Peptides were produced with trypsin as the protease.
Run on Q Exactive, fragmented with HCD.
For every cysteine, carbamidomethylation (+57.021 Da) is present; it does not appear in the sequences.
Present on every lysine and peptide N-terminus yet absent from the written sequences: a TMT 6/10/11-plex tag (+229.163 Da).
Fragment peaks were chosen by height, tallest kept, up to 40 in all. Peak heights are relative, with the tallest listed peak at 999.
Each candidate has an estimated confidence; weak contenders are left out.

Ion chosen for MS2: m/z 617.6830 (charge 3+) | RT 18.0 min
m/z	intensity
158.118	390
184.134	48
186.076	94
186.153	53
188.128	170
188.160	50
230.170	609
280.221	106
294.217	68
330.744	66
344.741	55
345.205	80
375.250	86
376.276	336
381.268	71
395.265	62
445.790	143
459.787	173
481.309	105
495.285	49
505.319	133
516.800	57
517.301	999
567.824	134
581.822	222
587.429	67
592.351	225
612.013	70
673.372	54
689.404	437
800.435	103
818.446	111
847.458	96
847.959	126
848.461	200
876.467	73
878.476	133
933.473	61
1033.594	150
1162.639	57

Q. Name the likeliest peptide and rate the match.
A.
- KTTEDEPSEK: 99%

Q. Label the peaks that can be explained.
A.
- y1, 376.276
- y2, 505.319
- y3, 592.351
- y4, 689.404
- y4++, 345.205
- y5, 818.446
- y6, 933.473
- b1, 587.429
- b1++, 294.217
- b2++, 344.741
- b3++, 395.265
- b4++, 459.787
- b5, 1033.594
- b5++, 517.301
- b6, 1162.639
- b6++, 581.822
- y5-H2O, 800.435
- precursor-NH3+++, 612.013
- intact tag, 230.170

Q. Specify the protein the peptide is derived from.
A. Fructose-1,6-bisphosphatase isozyme 2 (Fbp2, P70695), residues 142 to 151.

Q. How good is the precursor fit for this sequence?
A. By calculation the m/z is 617.6820, which means an error of +1.6 ppm.

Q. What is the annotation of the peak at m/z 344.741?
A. The signal at m/z 344.741 corresponds to b2++, namely the first 2 residues (KT), charge 2+.

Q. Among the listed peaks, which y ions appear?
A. y1, y2, y3, y4, y5 and y6.